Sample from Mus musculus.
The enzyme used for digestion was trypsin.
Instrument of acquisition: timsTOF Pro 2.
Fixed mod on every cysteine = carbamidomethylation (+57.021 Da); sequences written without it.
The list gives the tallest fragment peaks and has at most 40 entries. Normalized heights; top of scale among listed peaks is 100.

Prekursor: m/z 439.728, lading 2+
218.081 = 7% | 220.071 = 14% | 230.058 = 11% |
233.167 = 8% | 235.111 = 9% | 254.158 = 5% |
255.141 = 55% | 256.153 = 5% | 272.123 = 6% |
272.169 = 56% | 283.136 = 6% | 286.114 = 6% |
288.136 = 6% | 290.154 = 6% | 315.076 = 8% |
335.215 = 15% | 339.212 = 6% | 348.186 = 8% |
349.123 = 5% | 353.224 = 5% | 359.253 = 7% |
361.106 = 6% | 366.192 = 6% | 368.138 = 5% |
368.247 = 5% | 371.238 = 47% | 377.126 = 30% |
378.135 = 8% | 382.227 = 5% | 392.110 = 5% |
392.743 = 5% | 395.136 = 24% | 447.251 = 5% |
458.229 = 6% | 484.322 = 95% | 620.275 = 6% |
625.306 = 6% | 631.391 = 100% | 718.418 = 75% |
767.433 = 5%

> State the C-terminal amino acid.
Arginine, i.e. R.

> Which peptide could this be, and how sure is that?
CSFIVPR (prob. 0.99)

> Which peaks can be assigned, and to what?
220.071 → a2
230.058 → b2-18
254.158 → y2-18
255.141 → y2-17
272.169 → y2
371.238 → y3
377.126 → b3-18
395.136 → b3
484.322 → y4
631.391 → y5
718.418 → y6

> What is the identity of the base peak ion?
m/z 631.391 is y5: the last 5 residues (FIVPR), charge 1+.

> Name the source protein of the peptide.
Peptidoglycan recognition protein 1 (Pglyrp1, O88593), residues 17 to 23.

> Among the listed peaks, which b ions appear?
b3.